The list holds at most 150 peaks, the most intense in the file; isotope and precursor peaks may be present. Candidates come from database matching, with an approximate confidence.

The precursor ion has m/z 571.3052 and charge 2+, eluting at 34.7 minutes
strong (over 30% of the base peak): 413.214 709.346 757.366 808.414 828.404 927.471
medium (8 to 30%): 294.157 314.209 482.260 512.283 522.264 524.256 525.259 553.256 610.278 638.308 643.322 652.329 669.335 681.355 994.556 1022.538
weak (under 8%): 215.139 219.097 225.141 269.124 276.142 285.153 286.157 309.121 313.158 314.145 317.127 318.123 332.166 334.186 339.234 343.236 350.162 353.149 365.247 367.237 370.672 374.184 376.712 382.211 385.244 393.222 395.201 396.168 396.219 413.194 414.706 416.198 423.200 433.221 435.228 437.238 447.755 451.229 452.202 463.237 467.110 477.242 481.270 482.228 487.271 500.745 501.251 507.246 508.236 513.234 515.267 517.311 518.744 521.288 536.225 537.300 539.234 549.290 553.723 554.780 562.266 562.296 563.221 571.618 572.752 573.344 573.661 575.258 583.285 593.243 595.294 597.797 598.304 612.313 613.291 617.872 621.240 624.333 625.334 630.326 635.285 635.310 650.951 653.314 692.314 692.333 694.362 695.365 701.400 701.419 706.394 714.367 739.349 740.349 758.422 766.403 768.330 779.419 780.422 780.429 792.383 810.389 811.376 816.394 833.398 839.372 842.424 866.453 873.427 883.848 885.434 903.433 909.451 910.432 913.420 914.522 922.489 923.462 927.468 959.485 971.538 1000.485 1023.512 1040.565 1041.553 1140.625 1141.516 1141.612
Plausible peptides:
#1 TLVANMVHGVT [0.99]
Molecular formula: C49H84N14O15S
Theoretical neutral mass: 1140.5961 Da
Matched intensity: 47%
Cleavages seen: 9 of 10
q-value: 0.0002
Taxon: Caulobacter vibrioides
Neutral mass: 1140.596 Da
Specificity: one end was not made by the enzyme
Annotated peaks: 413.214 = y4; 512.283 = y5; 643.322 = y6; 757.366 = y7; 828.404 = y8; 414.706 = y8++; 927.471 = y9; 1040.565 = y10; 215.139 = b2; 314.209 = b3; 385.244 = b4; 630.326 = b6; 866.453 = b8; 1022.538 = b10; 395.201 = y4-H2O; 313.158 = y6-H2O++; 739.349 = y7-H2O; 370.672 = y7-NH3++; 810.389 = y8-H2O; 811.376 = y8-NH3; 909.451 = y9-H2O; 367.237 = b4-H2O; 481.270 = b5-H2O; 482.260 = b5-NH3; 612.313 = b6-H2O; 562.296 = p-H2O++; 285.153 = int VAN; 294.157 = int VHG; 317.127 = int ANM; 393.222 = int VHGV; 416.198 = int VANM; 286.157 = int VAN isotope; 740.349 = y7-H2O isotope

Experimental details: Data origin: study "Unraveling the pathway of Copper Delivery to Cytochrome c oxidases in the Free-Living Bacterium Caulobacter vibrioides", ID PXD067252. The sample is from Caulobacter vibrioides NA1000. Recorded for this sample: strain: NA1000; material: whole cells. Protease: trypsin. Mass spectrometer used: timsTOF Pro.